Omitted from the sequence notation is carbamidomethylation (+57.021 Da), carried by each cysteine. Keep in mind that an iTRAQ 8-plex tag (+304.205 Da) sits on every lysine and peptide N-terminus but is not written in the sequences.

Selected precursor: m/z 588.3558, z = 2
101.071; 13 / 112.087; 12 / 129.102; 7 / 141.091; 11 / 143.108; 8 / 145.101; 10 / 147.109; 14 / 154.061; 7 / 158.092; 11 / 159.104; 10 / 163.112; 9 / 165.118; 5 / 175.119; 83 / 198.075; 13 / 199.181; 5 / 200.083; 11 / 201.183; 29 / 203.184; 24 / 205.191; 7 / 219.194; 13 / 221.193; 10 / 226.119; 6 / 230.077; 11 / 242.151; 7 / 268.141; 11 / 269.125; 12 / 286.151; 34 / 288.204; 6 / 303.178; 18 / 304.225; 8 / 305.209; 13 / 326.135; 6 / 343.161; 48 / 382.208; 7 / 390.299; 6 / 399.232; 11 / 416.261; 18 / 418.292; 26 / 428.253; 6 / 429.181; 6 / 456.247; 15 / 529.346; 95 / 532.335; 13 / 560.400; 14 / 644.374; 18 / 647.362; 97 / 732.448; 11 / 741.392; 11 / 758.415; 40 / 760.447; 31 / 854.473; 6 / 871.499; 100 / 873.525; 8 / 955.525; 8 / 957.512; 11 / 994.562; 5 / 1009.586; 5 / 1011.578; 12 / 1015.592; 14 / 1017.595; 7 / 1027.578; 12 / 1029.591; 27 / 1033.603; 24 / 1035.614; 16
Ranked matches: {"LNDLIQR": "99%"}
Theoretical neutral mass: 1174.6977 Da
Mass error: -0.5 ppm
Share of listed intensity explained: 54%
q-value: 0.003
Stretches of unproven order: none
Peak assignments:
- immonium Q, 101.071
- immonium R-17, 112.087
- y1-17, 158.092
- y1, 175.119
- internal-ND, 230.077
- internal-IQ, 242.151
- y2-17, 286.151
- y2, 303.178
- internal-NDL, 343.161
- a1, 390.299
- y3-17, 399.232
- y3, 416.261
- b1, 418.292
- internal-NDLI, 456.247
- y4, 529.346
- b2, 532.335
- y5, 644.374
- b3, 647.362
- y6-17, 741.392
- y6, 758.415
- b4, 760.447
- b5, 873.525

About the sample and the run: organism=Capra hircus. Sample details: strain: Anhui white goat; material: ovary; itraq mix: prepubertal and pubertal ovaries. Protease: trypsin. Spectra were acquired on Q Exactive HF.